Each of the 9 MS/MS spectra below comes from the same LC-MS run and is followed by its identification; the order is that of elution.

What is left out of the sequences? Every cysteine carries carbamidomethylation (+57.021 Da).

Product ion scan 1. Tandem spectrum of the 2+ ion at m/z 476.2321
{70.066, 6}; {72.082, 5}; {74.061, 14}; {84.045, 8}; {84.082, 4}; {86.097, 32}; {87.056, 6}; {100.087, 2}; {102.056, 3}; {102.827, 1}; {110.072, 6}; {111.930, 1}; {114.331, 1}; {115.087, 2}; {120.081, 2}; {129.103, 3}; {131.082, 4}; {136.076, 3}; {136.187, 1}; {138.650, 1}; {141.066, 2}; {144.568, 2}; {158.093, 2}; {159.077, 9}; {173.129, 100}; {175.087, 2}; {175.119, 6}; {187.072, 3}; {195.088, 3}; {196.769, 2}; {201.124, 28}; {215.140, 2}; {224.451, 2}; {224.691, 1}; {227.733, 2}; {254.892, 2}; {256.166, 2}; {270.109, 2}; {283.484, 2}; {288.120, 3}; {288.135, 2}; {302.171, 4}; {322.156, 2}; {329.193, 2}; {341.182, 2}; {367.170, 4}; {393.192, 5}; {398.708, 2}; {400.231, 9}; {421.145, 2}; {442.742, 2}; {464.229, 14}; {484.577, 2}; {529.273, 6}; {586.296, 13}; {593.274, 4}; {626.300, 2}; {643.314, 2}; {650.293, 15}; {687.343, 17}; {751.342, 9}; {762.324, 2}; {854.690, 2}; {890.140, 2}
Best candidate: SLTGEAAM(ox)R (0.99)
Backbone bonds with an ion: 7 of 8 | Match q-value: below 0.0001 | Measured neutral mass: 950.450 Da
Labelled peaks:
74.061: immonium T
84.045: immonium E-H2O
86.097: immonium L/I
102.056: immonium E
131.082: internal TG-CO
141.066: internal TG-H2O
158.093: y1-NH3
159.077: internal TG
173.129: a2
175.119: y1
187.072: internal GE
201.124: b2
215.140: internal LT
270.109: internal TGE-H2O
288.120: internal TGE
288.135: y5-H2O^2
302.171: b3
322.156: y2
329.193: y3-CH4SO
341.182: b4-H2O
367.170: y7-H2O^2
393.192: y3
400.231: y4-CH4SO
464.229: y4
529.273: y5-CH4SO
586.296: y6-CH4SO
593.274: y5
650.293: y6
687.343: y7-CH4SO
751.342: y7

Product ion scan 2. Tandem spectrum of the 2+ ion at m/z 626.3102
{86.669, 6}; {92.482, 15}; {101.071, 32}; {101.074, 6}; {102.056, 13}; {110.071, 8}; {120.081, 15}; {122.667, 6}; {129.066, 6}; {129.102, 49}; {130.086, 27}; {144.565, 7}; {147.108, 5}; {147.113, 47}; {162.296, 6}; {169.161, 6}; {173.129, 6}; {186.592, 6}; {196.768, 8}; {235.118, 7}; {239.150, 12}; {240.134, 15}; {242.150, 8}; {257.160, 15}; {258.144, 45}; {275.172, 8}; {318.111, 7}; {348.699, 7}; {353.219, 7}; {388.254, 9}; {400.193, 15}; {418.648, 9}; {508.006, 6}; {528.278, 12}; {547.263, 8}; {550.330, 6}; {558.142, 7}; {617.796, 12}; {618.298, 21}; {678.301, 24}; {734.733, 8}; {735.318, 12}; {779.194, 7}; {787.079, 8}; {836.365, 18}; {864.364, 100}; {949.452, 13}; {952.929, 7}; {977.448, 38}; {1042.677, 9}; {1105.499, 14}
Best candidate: RNEFMGELQK (0.99)
Backbone bonds with an ion: 7 of 9 | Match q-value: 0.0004 | Taxon: Dicentrarchus labrax | Measured neutral mass: 1250.606 Da
Labelled peaks:
101.071: immonium Q
102.056: immonium E
120.081: immonium F
129.102: y1-H2O
130.086: y1-NH3
147.113: y1
242.150: internal LQ
257.160: y2-H2O
258.144: y2-NH3
275.172: y2
318.111: internal MGE
388.254: y3
400.193: b3
547.263: b4
617.796: p-NH3^2
678.301: b5
735.318: b6
836.365: a7
864.364: b7
949.452: a8
977.448: b8
1105.499: b9

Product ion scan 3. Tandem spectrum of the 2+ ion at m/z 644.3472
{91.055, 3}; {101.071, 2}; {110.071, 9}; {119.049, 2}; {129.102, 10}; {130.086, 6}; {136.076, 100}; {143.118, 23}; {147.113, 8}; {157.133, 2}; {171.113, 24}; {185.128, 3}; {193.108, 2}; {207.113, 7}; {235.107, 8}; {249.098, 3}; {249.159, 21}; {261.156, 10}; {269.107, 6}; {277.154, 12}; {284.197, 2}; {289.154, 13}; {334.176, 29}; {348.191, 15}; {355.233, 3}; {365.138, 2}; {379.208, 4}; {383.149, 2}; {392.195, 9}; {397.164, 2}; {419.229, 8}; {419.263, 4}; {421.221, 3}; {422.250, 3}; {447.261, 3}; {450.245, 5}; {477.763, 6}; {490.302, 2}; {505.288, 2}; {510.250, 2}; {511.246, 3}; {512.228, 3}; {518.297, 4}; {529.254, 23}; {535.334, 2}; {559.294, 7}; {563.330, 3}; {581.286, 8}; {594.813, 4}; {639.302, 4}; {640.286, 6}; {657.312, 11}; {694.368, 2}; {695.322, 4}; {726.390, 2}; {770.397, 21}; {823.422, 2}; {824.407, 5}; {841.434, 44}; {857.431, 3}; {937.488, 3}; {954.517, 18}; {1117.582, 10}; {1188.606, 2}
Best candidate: VAYLALQHMNK (0.99)
Backbone bonds with an ion: 10 of 10 | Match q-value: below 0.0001 | Taxon: Dicentrarchus labrax | Measured neutral mass: 1286.680 Da
Labelled peaks:
101.071: immonium Q
110.071: immonium H
129.102: y1-H2O
130.086: y1-NH3
136.076: immonium Y
143.118: a2
147.113: y1
157.133: internal LA-CO
171.113: b2
185.128: internal LA
207.113: internal AY-CO
235.107: internal AY
249.159: internal YL-CO
261.156: y2
269.107: internal HM
277.154: internal YL
334.176: b3
348.191: internal AYL
379.208: internal LQH
383.149: internal HMN
392.195: y3
397.164: internal QHM
419.229: internal AYLA
419.263: a4
421.221: y7^2
447.261: b4
450.245: internal ALQH
477.763: y8^2
490.302: a5
510.250: internal LQHM
511.246: y4-H2O
512.228: y4-NH3
518.297: b5
529.254: y4
559.294: y9^2
594.813: y10^2
640.286: y5-NH3
657.312: y5
770.397: y6
824.407: y7-NH3
841.434: y7
937.488: y8-NH3
954.517: y8
1117.582: y9

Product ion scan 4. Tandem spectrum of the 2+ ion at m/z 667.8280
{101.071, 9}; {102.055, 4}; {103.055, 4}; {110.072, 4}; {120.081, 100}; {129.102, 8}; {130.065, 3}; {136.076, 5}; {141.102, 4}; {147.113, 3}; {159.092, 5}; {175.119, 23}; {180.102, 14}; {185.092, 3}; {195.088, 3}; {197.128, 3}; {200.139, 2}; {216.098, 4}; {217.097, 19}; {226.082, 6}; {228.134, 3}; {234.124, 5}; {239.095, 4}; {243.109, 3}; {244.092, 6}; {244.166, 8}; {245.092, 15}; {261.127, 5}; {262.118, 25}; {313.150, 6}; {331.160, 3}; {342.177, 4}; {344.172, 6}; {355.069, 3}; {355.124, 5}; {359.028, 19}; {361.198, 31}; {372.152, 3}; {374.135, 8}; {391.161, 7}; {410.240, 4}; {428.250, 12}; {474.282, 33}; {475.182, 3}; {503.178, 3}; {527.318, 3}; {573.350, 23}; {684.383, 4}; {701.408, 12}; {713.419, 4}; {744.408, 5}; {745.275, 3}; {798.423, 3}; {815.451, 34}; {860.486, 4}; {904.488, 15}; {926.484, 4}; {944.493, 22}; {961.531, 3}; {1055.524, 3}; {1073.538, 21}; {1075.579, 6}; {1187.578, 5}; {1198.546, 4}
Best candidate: FNEENQVIWR (0.99)
Backbone bonds with an ion: 9 of 9 | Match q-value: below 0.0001 | Taxon: Dicentrarchus labrax | Measured neutral mass: 1333.641 Da
Labelled peaks:
101.071: immonium Q
102.055: immonium E
120.081: immonium F
159.092: immonium W
175.119: y1
200.139: internal QV-CO
216.098: internal NE-CO
226.082: internal NE-H2O
228.134: internal QV
234.124: a2
243.109: internal NQ
244.092: internal NE
245.092: b2-NH3
262.118: b2
342.177: internal NQV
344.172: y2-NH3
361.198: y2
372.152: internal ENQ
374.135: b3-NH3
391.161: b3
474.282: y3
503.178: b4-NH3
573.350: y4
684.383: y5-NH3
701.408: y5
745.275: b6-NH3
798.423: y6-NH3
815.451: y6
926.484: y7-H2O
944.493: y7
1055.524: y8-H2O
1073.538: y8
1187.578: y9
Probable co-eluting peptide: IM(ox)NTFSVVPSPK/2 at m/z 668.35, with y1 147.113, y2 244.166, b2 261.127, y4 428.250, y5 527.318, y7 713.419, y8 860.486, y9 961.531, y10 1075.579

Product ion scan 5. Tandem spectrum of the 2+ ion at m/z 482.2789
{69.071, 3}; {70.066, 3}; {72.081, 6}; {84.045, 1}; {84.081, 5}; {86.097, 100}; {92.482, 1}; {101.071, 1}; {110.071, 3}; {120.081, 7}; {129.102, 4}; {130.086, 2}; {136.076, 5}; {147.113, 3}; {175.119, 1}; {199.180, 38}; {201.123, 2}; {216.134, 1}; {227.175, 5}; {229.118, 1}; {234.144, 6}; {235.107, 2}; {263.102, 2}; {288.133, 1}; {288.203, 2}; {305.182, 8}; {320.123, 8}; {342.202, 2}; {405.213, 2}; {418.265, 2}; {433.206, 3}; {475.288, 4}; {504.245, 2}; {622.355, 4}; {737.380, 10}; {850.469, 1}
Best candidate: IIDFGLASK (0.99)
Backbone bonds with an ion: 8 of 8 | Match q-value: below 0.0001 | Measured neutral mass: 962.543 Da
Labelled peaks:
84.081: immonium K-NH3
86.097: immonium L/I
120.081: immonium F
129.102: y1-H2O
130.086: y1-NH3
147.113: y1
199.180: a2
201.123: y4-NH3^2
216.134: y2-H2O
227.175: b2
229.118: internal ID
234.144: y2
235.107: internal DF-CO
263.102: internal DF
305.182: y3
320.123: internal DFG
342.202: b3
418.265: y4
433.206: internal IDFG
475.288: y5
622.355: y6
737.380: y7
850.469: y8

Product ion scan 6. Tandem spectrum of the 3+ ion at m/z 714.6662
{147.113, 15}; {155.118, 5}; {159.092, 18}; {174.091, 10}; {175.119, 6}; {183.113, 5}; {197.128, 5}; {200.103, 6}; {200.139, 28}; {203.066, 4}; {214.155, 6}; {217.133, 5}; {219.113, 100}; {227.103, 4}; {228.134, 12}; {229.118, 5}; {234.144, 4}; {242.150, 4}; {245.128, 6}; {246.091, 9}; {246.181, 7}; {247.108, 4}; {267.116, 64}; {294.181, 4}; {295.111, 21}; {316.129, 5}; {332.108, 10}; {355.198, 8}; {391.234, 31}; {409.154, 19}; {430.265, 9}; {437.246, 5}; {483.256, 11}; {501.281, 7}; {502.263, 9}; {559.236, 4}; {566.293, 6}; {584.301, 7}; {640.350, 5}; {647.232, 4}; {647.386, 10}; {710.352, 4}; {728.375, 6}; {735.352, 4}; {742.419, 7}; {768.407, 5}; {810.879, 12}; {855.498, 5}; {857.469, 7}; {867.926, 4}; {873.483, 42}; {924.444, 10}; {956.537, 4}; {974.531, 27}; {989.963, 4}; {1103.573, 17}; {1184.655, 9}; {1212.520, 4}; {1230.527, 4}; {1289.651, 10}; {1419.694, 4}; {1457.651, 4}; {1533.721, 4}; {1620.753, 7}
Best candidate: YMNISDEWETPEKQPFK (0.99)
Backbone bonds with an ion: 13 of 16 | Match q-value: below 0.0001 | Taxon: Dicentrarchus labrax | Measured neutral mass: 2140.977 Da
Labelled peaks:
147.113: y1
159.092: immonium W
200.139: internal NI-CO
203.066: internal SD
217.133: internal PF-CO
227.103: internal PE
228.134: internal NI
245.128: internal PF
246.091: internal MN
267.116: a2
294.181: y2
295.111: b2
316.129: internal EW
332.108: internal SDE
355.198: internal PEK
391.234: y3
409.154: b3
437.246: y7^2
483.256: internal PEKQ
501.281: y4-H2O
502.263: y4-NH3
647.386: y5
810.879: y13^2
873.483: y7
924.444: y15^2
974.531: y8
989.963: y16^2
1103.573: y9
1289.651: y10
1533.721: y12
1620.753: y13

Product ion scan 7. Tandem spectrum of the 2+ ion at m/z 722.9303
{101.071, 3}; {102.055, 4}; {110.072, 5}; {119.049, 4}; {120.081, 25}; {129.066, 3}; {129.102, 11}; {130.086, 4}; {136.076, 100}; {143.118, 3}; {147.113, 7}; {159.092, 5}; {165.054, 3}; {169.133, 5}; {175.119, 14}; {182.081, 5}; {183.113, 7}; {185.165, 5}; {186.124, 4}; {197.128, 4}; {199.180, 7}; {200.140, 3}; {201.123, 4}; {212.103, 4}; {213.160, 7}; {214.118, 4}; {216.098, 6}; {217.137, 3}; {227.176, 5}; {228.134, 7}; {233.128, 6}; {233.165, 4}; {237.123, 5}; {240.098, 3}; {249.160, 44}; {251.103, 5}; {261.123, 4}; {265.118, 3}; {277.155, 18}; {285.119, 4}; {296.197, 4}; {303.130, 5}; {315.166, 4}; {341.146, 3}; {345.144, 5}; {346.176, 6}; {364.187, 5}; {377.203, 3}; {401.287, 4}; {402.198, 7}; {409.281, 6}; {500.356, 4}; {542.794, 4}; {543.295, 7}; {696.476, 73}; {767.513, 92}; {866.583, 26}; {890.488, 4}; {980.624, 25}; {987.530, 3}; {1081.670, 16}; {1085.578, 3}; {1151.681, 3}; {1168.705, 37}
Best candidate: LYSTNVAPVVLLR (0.99)
Backbone bonds with an ion: 9 of 12 | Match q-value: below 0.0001 | Taxon: Dicentrarchus labrax | Measured neutral mass: 1443.846 Da
Labelled peaks:
136.076: immonium Y
169.133: internal PV-CO
175.119: y1
185.165: internal VL-CO
186.124: internal NV-CO
197.128: internal PV
199.180: internal LL-CO
213.160: internal VL
214.118: internal NV
216.098: internal TN
227.176: internal LL
249.160: a2
251.103: internal YS
277.155: b2
285.119: internal STN-H2O
296.197: internal PVV
303.130: internal STN
315.166: internal TNV
346.176: b3-H2O
364.187: b3
401.287: y3
402.198: internal STNV
409.281: internal PVVL
500.356: y4
696.476: y6
767.513: y7
866.583: y8
980.624: y9
1081.670: y10
1151.681: y11-NH3
1168.705: y11

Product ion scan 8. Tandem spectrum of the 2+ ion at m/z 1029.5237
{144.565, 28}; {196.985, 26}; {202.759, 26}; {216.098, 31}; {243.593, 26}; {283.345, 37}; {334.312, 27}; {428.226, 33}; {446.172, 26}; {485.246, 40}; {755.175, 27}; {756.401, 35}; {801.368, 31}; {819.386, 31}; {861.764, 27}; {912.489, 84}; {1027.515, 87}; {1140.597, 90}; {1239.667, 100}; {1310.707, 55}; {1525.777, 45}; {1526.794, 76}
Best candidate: SSSASLSQAVLDGVSALGGHSK (0.90)
Backbone bonds with an ion: 8 of 21 | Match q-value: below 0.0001 | Taxon: Dicentrarchus labrax | Measured neutral mass: 2057.033 Da
Labelled peaks:
216.098: internal SQ
428.226: y4
485.246: y5
756.401: y8
801.368: b9-H2O
819.386: b9
912.489: y10
1027.515: y11
1140.597: y12
1239.667: y13
1310.707: y14

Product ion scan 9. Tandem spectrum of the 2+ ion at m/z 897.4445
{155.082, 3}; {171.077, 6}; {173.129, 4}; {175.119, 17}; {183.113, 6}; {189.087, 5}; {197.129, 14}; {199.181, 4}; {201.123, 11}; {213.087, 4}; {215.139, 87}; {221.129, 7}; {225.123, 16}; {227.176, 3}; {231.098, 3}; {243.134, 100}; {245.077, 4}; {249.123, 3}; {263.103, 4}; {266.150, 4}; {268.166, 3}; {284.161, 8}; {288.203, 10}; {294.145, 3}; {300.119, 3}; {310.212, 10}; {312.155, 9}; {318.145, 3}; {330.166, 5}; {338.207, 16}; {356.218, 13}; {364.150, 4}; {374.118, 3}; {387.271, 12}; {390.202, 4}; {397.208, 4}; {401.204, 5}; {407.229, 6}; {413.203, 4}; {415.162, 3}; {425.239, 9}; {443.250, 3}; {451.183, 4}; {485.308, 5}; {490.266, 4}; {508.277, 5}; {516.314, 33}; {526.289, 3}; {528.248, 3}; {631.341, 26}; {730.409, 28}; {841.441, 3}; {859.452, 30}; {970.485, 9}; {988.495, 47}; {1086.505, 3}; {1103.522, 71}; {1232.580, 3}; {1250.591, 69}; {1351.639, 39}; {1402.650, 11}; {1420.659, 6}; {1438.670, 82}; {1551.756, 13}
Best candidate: ELISTFDEEVDEVLR (0.99)
Backbone bonds with an ion: 13 of 14 | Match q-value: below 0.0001 | Measured neutral mass: 1792.874 Da
Labelled peaks:
171.077: internal ST-H2O
173.129: internal IS-CO
175.119: y1
183.113: internal IS-H2O
189.087: internal ST
199.181: internal LI-CO
201.123: internal IS
215.139: a2
221.129: internal TF-CO
225.123: b2-H2O
227.176: internal LI
243.134: b2
245.077: internal DE
249.123: internal TF
263.103: internal FD
288.203: y2
338.207: b3-H2O
356.218: b3
364.150: internal TFD
374.118: internal DEE
387.271: y3
425.239: b4-H2O
443.250: b4
451.183: internal STFD
516.314: y4
526.289: b5-H2O
631.341: y5
730.409: y6
841.441: y7-H2O
859.452: y7
970.485: y8-H2O
988.495: y8
1086.505: y9-NH3
1103.522: y9
1232.580: y10-H2O
1250.591: y10
1351.639: y11
1420.659: y12-H2O
1438.670: y12
1551.756: y13

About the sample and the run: Biological source: Dicentrarchus labrax. Conditions of this sample: material: liver; time: 85 days of feeding. Digestion enzyme: trypsin. The measurements were made on Q Exactive.